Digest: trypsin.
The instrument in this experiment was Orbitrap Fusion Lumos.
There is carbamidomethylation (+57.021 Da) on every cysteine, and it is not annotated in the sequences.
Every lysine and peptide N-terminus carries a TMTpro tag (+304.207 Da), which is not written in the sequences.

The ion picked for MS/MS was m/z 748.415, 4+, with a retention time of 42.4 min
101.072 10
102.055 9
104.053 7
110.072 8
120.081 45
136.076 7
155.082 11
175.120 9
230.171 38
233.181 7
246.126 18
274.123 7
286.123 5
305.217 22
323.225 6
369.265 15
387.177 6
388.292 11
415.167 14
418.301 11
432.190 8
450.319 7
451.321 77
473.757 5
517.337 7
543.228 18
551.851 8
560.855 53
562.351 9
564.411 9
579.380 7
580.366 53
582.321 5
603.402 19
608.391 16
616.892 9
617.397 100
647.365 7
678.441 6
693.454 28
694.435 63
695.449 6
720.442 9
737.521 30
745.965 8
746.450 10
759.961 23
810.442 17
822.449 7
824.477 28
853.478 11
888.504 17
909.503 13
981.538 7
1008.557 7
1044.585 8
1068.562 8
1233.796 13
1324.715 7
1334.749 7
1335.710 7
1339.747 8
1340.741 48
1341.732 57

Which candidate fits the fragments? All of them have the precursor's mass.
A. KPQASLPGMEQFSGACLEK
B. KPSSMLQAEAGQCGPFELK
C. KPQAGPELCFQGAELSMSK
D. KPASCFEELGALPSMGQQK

Answer: A

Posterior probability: 0.99
Assignments: 451.321 (y1), 580.366 (y2), 693.454 (y3), 853.478 (y4), 981.538 (y6), 1068.562 (y7), 737.521 (b1), 369.265 (b1²⁺), 517.337 (b4²⁺), 560.855 (b5²⁺), 1233.796 (b6), 617.397 (b6²⁺), 694.435 (b8²⁺), 759.961 (b9²⁺), 824.477 (b10²⁺), 888.504 (b11²⁺), 562.351 (y2-H2O), 551.851 (b5-H2O²⁺), 608.391 (b6-H2O²⁺), 155.082 (PG internal), 246.126 (CL-CO internal), 274.123 (CL internal), 286.123 (PGM internal), 415.167 (PGME internal), 543.228 (PGMEQ internal), 101.072 (immonium Q), 102.055 (immonium E), 104.053 (immonium M), 120.081 (immonium F), 305.217 (cleaved tag)